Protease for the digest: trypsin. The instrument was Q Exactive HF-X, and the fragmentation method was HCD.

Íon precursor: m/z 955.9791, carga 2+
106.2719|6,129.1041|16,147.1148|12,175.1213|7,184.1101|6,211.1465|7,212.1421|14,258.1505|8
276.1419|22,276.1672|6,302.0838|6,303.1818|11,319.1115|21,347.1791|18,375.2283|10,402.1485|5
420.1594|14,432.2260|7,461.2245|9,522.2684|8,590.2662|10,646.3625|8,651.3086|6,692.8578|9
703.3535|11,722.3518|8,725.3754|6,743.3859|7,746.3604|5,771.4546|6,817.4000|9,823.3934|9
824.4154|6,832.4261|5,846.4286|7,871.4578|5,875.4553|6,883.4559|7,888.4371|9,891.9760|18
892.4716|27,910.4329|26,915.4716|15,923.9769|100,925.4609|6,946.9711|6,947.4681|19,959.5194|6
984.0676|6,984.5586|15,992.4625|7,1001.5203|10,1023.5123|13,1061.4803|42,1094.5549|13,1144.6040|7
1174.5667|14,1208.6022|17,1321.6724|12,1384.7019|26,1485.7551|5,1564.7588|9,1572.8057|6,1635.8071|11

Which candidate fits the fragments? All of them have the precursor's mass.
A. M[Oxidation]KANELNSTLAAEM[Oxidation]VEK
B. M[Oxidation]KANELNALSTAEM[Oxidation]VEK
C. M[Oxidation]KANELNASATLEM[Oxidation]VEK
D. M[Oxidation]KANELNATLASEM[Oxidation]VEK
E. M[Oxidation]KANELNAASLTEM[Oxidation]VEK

Choice B, M[Oxidation]KANELNALSTAEM[Oxidation]VEK.

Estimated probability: 0.99
Explained peaks:
147.1148 → y1
375.2283 → y3
522.2684 → y4
651.3086 → y5
722.3518 → y6
823.3934 → y7
910.4329 → y8
1023.5123 → y9
1094.5549 → y10
1208.6022 → y11
1321.6724 → y12
1564.7588 → y14
1635.8071 → y15
276.1419 → b2
347.1791 → b3
461.2245 → b4
590.2662 → b5
703.3535 → b6
817.4000 → b7
888.4371 → b8
1001.5203 → b9
129.1041 → y1-H2O
258.1505 → y2-H2O
846.4286 → y8-CH4SO
959.5194 → y9-CH4SO
1144.6040 → y11-CH4SO
212.1421 → b2-CH4SO
923.9769 → prec-CH4SO++
946.9711 → prec-H2O++
947.4681 → prec-NH3++